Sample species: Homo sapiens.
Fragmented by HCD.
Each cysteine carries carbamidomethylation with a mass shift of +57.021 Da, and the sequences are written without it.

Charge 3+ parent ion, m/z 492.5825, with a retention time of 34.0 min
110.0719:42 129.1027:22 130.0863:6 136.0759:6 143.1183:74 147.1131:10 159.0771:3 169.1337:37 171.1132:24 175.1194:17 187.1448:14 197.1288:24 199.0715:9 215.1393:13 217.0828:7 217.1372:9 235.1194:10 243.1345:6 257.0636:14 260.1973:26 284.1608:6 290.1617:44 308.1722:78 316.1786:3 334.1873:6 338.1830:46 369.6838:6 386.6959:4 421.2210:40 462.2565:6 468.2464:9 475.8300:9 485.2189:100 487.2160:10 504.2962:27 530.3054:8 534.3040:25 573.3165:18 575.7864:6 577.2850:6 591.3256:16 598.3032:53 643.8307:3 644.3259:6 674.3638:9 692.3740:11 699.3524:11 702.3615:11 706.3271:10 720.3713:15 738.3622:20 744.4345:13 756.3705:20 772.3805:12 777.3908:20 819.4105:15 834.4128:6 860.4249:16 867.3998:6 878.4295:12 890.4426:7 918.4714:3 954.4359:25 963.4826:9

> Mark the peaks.
175.1194,y1+
338.1830,y2+
485.2189,y3+
598.3032,y4+
699.3524,y5+
756.3705,y6+
171.1132,b2+
308.1722,b3+
504.2962,b5+
591.3256,b6+
720.3713,b7+
777.3908,b8+
421.2210,y3-CH4SO+
534.3040,y4-CH4SO+
738.3622,y6-H2O+
369.6838,y6-H2O++
867.3998,y7-H2O+
954.4359,y8-H2O+
575.7864,y10-H2O++
290.1617,b3-H2O+
573.3165,b6-H2O+
702.3615,b7-H2O+
860.4249,b9-H2O+
143.1183,a2+
692.3740,a7+
159.0771,internal-GT
169.1337,internal-PV-CO
187.1448,internal-TL-CO
197.1288,internal-PV
199.0715,internal-SE-H2O
215.1393,internal-TL
217.0828,internal-SE
235.1194,internal-HP
284.1608,internal-PVS
334.1873,internal-VHP
110.0719,imm(H)
136.0759,imm(Y)

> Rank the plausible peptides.
AVHPVSEGTLM(+15.99)YR
Assignment confidence: confident, 99%